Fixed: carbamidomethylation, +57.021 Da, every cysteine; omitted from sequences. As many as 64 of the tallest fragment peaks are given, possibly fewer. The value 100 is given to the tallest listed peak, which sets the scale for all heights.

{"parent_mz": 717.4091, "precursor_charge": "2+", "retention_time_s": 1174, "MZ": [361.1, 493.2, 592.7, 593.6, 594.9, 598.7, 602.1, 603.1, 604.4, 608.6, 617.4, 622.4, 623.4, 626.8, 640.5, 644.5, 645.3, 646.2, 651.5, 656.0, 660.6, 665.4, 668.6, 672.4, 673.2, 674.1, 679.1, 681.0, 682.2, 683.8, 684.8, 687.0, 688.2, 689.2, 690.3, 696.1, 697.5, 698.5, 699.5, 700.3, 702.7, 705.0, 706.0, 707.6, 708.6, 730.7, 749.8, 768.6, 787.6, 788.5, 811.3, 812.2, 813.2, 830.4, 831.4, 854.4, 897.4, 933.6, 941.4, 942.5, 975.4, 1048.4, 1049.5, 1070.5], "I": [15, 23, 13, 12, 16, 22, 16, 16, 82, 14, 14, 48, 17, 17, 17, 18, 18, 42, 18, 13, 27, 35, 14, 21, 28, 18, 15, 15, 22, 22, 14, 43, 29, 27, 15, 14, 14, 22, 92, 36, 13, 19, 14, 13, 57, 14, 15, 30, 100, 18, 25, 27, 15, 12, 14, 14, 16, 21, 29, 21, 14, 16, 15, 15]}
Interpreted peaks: {"361.1": "y3 +LTK", "604.4": "y5 +KD", "854.4": "y7 +HL", "1070.5": "y9 +ES", "493.2": "b4", "830.4": "b7 +SHL", "941.4": "y8 or b8-NH3", "708.6": "p-H2O++"}
Putative peptide: LLHESHLKDLTK, high, 99%
Modifications: none
Molecular formula: C64H108N18O19
Monoisotopic mass: 1432.8038 Da
Source protein: Anoctamin-6 (Ano6, Q6P9J9)
Location: 878-889
Measured neutral mass: 1432.804 Da
Residues whose order the peaks leave open: L1-H3, H6-L7, K8-D9, L10-K12

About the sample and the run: The origin of the sample is Mus musculus. Proteomic LC-MS/MS on an Orbitrap Fusion with CID fragmentation. Sample conditions: material: pulmonary artery smooth muscle cells; genotype: BMPR2 mutant, PERK conditional knockout; treatment: hypoxia. The sample was digested using trypsin. Instrument of acquisition: Orbitrap Fusion ETD. Expect fragment mass errors of up to 0.5 m/z.